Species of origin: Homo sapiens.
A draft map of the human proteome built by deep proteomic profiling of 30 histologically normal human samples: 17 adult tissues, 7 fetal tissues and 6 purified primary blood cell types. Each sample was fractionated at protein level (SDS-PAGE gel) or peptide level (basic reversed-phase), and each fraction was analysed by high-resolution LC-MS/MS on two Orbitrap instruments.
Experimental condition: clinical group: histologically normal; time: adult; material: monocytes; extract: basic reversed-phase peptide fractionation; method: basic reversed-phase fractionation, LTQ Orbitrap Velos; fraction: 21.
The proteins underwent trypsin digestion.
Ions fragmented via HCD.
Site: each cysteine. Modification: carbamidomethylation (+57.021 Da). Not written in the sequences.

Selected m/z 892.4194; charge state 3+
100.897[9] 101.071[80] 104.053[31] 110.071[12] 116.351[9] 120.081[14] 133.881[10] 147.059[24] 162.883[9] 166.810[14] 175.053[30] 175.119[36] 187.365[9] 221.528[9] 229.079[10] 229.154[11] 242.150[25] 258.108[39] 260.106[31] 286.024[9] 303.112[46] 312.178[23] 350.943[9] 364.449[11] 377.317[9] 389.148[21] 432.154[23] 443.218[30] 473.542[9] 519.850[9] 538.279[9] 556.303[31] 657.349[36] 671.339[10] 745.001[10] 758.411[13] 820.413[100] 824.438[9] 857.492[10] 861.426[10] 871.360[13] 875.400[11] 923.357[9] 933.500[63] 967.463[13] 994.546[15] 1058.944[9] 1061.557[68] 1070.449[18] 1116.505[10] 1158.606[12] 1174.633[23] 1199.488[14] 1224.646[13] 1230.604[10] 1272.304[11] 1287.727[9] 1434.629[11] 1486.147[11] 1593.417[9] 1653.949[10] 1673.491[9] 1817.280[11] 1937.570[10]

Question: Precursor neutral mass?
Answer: The value is 2674.236 Da, the product of (m/z − 1.00728) and 3.

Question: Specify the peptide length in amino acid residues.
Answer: 22 residues in total.

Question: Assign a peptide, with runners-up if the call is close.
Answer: [+43.0058]-MQEPSAHTFDDAQLQIYTLMHR, probability 0.99

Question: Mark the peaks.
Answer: 101.071 (imm Q); 104.053 (imm M); 110.071 (imm H); 120.081 (imm F); 147.059 (a(1)); 175.053 (b(1)); 175.119 (y(1)); 242.150 (internal-QL); 258.108 (internal-QE); 303.112 (b(2)); 312.178 (y(2)); 432.154 (b(3)); 443.218 (y(3)); 556.303 (y(4)); 657.349 (y(5)); 820.413 (y(6)); 933.500 (y(7)); 1061.557 (y(8)); 1174.633 (y(9))

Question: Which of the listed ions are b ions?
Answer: b1, b2 and b3.

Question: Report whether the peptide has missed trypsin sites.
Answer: No missed cleavages.

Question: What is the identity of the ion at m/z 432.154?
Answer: m/z 432.154: b(3), the first 3 residues (MQE), charge 1+.

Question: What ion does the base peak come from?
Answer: m/z 820.413 is y(6): the last 6 residues (YTLMHR), charge 1+.